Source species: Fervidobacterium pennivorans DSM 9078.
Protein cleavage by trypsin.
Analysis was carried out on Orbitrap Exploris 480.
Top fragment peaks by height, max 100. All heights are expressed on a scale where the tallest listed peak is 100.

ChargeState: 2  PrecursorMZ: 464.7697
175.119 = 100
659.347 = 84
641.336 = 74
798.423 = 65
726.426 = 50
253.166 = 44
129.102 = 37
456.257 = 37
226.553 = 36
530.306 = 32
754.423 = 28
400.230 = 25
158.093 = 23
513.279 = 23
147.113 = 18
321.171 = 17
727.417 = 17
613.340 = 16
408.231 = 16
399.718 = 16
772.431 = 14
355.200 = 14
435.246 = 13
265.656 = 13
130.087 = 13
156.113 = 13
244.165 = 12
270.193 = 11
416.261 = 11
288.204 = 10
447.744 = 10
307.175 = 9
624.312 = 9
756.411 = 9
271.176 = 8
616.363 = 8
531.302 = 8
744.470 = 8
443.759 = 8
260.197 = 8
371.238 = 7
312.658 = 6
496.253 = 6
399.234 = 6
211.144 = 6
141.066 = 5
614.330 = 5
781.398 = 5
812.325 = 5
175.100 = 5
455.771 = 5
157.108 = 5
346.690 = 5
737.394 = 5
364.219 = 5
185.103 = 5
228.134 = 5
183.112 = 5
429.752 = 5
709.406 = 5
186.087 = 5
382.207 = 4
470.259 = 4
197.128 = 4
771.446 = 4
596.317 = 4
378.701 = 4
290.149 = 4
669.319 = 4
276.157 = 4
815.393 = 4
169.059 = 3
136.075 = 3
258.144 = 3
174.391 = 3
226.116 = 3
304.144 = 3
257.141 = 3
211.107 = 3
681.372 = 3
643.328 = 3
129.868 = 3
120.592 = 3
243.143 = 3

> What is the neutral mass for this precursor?
927.525 Da; that is (m/z − 1.00728) times 2.

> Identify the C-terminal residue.
Arginine (R).

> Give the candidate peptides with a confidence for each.
IRENQIR (prob. 0.99)

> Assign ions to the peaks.
y1-H2O at 157.108, y1-NH3 at 158.093, y1 at 175.119, b2-NH3 at 253.166, b4²⁺ at 257.141, y4²⁺ at 265.656, b2 at 270.193, y2-NH3 at 271.176, y2 at 288.204, b5-NH3²⁺ at 312.658, b5²⁺ at 321.171, a3 at 371.238, b3-NH3 at 382.207, b3 at 399.234, y6-NH3²⁺ at 399.718, y6²⁺ at 408.231, y3 at 416.261, precursor-H2O²⁺ at 455.771, precursor-NH3²⁺ at 456.257, b4-NH3 at 496.253, b4 at 513.279, y4 at 530.306, a5 at 613.340, b5-NH3 at 624.312, b5 at 641.336, y5 at 659.347, a6 at 726.426, b6-NH3 at 737.394, b6 at 754.423, y6-NH3 at 798.423

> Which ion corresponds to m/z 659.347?
m/z 659.347, ion y5, the last 5 residues (ENQIR), charge 1+.

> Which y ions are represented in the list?
y1, y2, y3, y4, y5 and y6.

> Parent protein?
Threonine--tRNA ligase (thrS, H9UC13), residues 584 to 590.

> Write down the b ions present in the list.
b2, b3, b4, b5 and b6.